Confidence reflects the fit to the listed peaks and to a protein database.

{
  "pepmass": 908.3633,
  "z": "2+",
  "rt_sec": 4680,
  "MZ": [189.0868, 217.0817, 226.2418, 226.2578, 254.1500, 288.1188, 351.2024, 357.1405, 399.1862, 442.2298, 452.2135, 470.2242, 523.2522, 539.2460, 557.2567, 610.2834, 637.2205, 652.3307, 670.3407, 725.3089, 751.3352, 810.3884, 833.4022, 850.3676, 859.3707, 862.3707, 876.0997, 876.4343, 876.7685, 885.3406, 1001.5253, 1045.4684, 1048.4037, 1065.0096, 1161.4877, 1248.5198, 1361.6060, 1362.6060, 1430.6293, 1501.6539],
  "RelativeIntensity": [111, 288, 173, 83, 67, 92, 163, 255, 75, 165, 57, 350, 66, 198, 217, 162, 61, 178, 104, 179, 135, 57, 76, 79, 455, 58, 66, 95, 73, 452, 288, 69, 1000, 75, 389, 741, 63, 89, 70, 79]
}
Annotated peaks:
- 351.20: y(3) +GFK
- 523.25: y(5) +GD
- 610.28: y(6) +S
- 725.31: y(7) +D
- 885.34: y(8) +C(cam)
- 1048.40: y(9) +Y
- 1161.49: y(10) +I
- 1248.52: y(11) +S
- 1361.61: y(12) +L
- 217.08: b(2) +SE
- 288.12: b(3) +A
- 1430.63: y(13)-H3PO4
- 1501.65: y(14)-H3PO4
- 751.34: y(14)-H3PO4++
- 357.14: b(4)-H3PO4
- 470.22: b(5)-H3PO4
- 557.26: b(6)-H3PO4
- 637.22: b(6)-H2O
- 670.34: b(7)-H3PO4
- 833.40: b(8)-H3PO4
- 189.09: a(2)
- 859.37: p-H3PO4++
- 1362.61: y(12) iso1
Rank 1: SEAS(ph)LSIYC(cam)DSGDGFK, 99%
Mods: phosphorylation on S4 and carbamidomethylation on C9
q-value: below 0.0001
Measured neutral mass: 1814.712 Da
Residues whose order the peaks leave open: S1-E2, G12-D13, G14-K16

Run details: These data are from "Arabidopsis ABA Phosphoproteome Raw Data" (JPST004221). Sample: Arabidopsis thaliana. Recorded for this sample: strain: Col-0; genotype: wild type; material: root; treatment: abscisic acid (ABA); dose: 50 µM; time: 0 min; extract: phosphopeptide enrichment (HAMMOC). Protein cleavage by trypsin. Precursors were fragmented using HCD; instrument: Q Exactive.